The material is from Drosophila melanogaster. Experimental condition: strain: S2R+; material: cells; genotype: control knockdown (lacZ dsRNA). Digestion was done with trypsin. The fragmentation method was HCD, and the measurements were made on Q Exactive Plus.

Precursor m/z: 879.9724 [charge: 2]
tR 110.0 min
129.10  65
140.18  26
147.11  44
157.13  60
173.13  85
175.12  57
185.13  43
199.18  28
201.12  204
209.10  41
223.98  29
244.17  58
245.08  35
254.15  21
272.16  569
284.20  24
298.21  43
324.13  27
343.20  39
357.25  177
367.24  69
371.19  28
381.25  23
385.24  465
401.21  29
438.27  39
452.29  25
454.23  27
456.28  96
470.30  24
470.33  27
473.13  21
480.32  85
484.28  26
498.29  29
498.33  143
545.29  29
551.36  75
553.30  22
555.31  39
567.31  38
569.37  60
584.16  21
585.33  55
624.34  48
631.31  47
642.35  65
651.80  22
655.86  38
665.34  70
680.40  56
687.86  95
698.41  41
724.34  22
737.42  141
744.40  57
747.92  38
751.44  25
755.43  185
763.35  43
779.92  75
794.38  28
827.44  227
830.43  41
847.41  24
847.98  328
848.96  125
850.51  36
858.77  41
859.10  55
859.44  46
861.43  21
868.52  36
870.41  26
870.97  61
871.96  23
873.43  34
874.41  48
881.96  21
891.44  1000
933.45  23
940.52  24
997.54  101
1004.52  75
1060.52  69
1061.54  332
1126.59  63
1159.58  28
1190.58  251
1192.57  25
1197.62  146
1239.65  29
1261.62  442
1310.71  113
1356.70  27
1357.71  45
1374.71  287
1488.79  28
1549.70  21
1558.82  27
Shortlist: {"TVAIIAEGIPENM[+15.9949]TRK": "99%"}
Molecular formula: C75H131N21O25S
Monoisotopic mass: 1757.9346 Da
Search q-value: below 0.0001
Residues whose order the peaks leave open: T1-V2, N12-R15
Annotated peaks: [(129.10, "y1-H2O"), (147.11, "y1"), (157.13, "int. AI-CO"), (173.13, "a2"), (185.13, "int. AI"), (201.12, "b2"), (244.17, "a3"), (254.15, "b3-H2O"), (272.16, "b3"), (284.20, "int. VAI"), (298.21, "int. AII"), (357.25, "a4"), (367.24, "b4-H2O"), (371.19, "int. IAEG"), (385.24, "b4"), (454.23, "int. IPEN"), (470.33, "a5"), (480.32, "b5-H2O"), (498.33, "b5"), (551.36, "b6-H2O"), (569.37, "b6"), (631.31, "y11²⁺"), (655.86, "y12-CH4SO²⁺"), (665.34, "y5"), (680.40, "b7-H2O"), (687.86, "y12²⁺"), (698.41, "b7"), (737.42, "b8-H2O"), (744.40, "y13²⁺"), (747.92, "y14-CH4SO²⁺"), (755.43, "b8"), (779.92, "y14²⁺"), (794.38, "y6"), (827.44, "y7-CH4SO"), (847.98, "parent-CH4SO²⁺"), (850.51, "b9-H2O"), (868.52, "b9"), (870.97, "parent-H2O²⁺"), (873.43, "y7-H2O"), (874.41, "y7-NH3"), (891.44, "y7"), (940.52, "y8-CH4SO"), (997.54, "y9-CH4SO"), (1004.52, "y8"), (1061.54, "y9"), (1126.59, "y10-CH4SO"), (1190.58, "y10"), (1197.62, "y11-CH4SO"), (1261.62, "y11"), (1310.71, "y12-CH4SO"), (1356.70, "y12-H2O"), (1374.71, "y12"), (1558.82, "y14")]